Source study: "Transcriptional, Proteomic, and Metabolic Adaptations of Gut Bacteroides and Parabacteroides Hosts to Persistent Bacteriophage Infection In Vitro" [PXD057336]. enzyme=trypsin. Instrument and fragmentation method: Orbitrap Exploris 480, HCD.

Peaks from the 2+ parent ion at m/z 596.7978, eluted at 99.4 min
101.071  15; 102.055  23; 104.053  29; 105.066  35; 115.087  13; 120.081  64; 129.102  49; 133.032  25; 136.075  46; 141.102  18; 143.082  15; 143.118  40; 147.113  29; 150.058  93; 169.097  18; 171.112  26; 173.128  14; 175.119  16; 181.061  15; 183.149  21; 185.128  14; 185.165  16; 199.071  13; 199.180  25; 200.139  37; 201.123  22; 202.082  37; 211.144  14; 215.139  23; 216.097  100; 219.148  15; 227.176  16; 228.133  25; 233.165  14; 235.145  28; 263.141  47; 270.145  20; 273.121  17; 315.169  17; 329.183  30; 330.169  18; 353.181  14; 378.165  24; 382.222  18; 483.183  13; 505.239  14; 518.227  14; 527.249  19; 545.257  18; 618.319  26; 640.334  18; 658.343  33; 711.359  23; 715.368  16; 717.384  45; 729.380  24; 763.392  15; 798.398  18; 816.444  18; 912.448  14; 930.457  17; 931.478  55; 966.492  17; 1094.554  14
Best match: SQLSELASNLM (confident)
Modifications: none; Calculated mass: 1191.5805 Da; Backbone bonds with an ion: 7 of 10; Precursor neutral mass: 1191.581 Da; Order taken from the database: S1-Q2, S4-E5, S8-N9
Assignments: 101.071 (immonium Q) | 102.055 (immonium E) | 104.053 (immonium M) | 150.058 (y1) | 199.071 (b2-NH3) | 216.097 (b2) | 263.141 (y2) | 273.121 (int(ASN)) | 315.169 (int(SNL)) | 329.183 (b3) | 330.169 (int(LSE)) | 518.227 (y5-NH3) | 527.249 (b5-H2O) | 545.257 (b5) | 640.334 (b6-H2O) | 658.343 (b6) | 711.359 (b7-H2O) | 729.380 (b7) | 798.398 (b8-H2O) | 912.448 (b9-H2O) | 930.457 (b9)
Probable co-eluting peptide: VYDVVISDGAR (2+, m/z 597.31): 175.119 (y1) | 378.165 (b3) | 505.239 (y5) | 618.319 (y6) | 1094.554 (y10)